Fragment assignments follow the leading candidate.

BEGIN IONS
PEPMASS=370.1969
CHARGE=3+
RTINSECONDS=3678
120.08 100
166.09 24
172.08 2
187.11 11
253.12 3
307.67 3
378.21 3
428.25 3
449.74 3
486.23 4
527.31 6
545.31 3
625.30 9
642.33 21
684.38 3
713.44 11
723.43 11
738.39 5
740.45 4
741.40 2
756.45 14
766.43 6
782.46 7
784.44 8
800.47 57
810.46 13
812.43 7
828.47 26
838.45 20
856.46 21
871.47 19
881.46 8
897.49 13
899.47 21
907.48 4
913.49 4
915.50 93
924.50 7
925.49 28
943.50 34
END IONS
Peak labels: 120.08 [immonium F] | 915.50 [a8] | 943.50 [b8] | 925.49 [b8-H2O] | 828.47 [a7] | 166.09 [y1] | 642.33 [b5] | 856.46 [b7] | 838.45 [b7-H2O] | 187.11 [a2] | 625.30 [b5-NH3] | 527.31 [internal VRDR] | 486.23 [b4] | 253.12 [y2] | 378.21 [b6(2+)]
Possible peptides:
1) DVRDRITSF: 99%
Theoretical neutral mass: 1107.5673 Da | Error: +1.4 ppm | Share of listed intensity explained: 63% | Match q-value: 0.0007 | Protein match: Protein diaphanous homolog 2 (DIAPH2, O60879) | Location: 54-62 | Taxon: Homo sapiens | Observed mass: 1107.569 Da | Stretches of unproven order: D1-D4

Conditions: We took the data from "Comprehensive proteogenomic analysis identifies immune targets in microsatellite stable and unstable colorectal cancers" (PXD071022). Sample species: Homo sapiens. Experimental condition: material: primary tumor tissue (colon); clinical group: colorectal adenocarcinoma; extract: HLA class I peptides (W6/32 immunoprecipitation). The peptides were analyzed without enzymatic digestion. The mass spectrometer used for acquisition was Orbitrap Ascend.